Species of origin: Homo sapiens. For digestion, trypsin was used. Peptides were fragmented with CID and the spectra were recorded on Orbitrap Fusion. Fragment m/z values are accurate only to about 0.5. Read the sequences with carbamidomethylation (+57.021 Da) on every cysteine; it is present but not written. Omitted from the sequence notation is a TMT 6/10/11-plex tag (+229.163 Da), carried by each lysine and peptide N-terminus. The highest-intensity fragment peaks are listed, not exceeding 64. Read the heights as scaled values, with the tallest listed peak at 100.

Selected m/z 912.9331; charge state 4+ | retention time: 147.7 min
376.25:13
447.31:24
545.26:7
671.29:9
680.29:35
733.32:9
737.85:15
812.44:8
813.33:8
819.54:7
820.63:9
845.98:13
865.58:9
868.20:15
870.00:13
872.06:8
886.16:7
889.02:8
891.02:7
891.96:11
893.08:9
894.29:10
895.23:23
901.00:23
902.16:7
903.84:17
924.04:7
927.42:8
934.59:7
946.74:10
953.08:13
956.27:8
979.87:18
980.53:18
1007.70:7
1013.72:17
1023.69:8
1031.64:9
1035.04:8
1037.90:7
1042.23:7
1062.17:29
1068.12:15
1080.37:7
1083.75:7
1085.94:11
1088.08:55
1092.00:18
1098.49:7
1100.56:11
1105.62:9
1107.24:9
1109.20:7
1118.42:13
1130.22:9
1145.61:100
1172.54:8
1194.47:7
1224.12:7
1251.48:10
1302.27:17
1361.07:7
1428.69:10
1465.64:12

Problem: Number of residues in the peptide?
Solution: 28 residues.

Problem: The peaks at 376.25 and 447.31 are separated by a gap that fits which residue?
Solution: The match is alanine (A): gap 71.06, residue mass 71.04.

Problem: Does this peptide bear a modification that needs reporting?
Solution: Yes, the following: oxidation on M23.

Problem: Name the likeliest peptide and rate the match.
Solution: AAFFVTLDETEEGYRSEDPDTSM(+15.99)DSYAK, 0.99

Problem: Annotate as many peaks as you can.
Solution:
y1: 376.25
y2: 447.31
y5: 812.44
y11(2+): 737.85
y13(2+): 845.98
y14(2+): 924.04
y17(2+): 1098.49
y21(3+): 891.02
b13(2+): 820.63
b16(2+): 1023.69
b17(2+): 1088.08
b18(2+): 1145.61
b20(2+): 1251.48
b21(2+): 1302.27
y10(2+) or y4-17: 680.29
b15(2+) or b7: 979.87

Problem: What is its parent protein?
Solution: Carnitine O-palmitoyltransferase 1, liver isoform (CPT1A, P50416), residues 414 to 441.

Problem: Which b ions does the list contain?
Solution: b13, b16, b17, b18, b20 and b21.